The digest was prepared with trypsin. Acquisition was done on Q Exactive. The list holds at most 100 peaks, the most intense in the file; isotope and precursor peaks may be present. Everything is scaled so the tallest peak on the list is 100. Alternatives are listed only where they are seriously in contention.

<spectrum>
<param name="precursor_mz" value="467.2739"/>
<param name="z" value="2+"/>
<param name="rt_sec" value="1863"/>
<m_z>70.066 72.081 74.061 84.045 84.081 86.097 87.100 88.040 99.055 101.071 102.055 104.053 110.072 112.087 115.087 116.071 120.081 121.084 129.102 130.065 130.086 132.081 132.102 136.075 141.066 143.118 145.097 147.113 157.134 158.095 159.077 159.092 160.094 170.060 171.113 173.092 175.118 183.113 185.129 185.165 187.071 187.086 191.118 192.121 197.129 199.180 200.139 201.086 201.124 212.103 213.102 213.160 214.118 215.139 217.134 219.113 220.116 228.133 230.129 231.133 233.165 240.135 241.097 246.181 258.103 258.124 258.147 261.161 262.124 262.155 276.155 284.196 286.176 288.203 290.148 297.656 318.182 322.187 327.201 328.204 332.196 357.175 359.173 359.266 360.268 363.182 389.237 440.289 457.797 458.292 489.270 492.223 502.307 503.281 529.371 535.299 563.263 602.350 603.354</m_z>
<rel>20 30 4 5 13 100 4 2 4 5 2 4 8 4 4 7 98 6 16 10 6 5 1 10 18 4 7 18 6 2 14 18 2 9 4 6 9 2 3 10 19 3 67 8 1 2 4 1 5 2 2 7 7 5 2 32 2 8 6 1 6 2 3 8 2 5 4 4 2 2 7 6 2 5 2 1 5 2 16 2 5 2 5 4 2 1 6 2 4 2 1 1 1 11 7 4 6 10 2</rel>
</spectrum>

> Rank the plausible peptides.
1. AFLVNIEK (very strong, 99%)

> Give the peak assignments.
{"147.113": "y1 +K", "276.155": "y2 +E", "389.237": "y3 +I", "503.281": "y4 +N", "602.350": "y5 +V", "219.113": "b2 +AF", "332.196": "b3 +L", "129.102": "y1-H2O", "130.086": "y1-NH3", "258.147": "y2-H2O", "191.118": "a2", "185.165": "int(LV-CO)", "200.139": "int(NI-CO)", "213.160": "int(LV)", "214.118": "int(VN)", "228.133": "int(NI)", "233.165": "int(FL-CO)", "261.161": "int(FL)", "327.201": "int(LVN)", "357.175": "int(NIE)", "440.289": "int(LVNI)", "72.081": "imm(V)", "84.045": "imm(E-H2O)", "84.081": "imm(K-NH3)", "86.097": "imm(L/I)", "102.055": "imm(E)", "120.081": "imm(F)", "87.100": "imm(L/I) 13C", "121.084": "imm(F) 13C", "192.121": "a2 13C", "220.116": "b2 13C", "328.204": "int(LVN) 13C", "603.354": "y5 13C"}

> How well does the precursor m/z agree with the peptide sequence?
Since the calculated m/z is 467.2738, the error works out to +0.1 ppm.

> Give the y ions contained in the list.
y1, y2, y3, y4 and y5.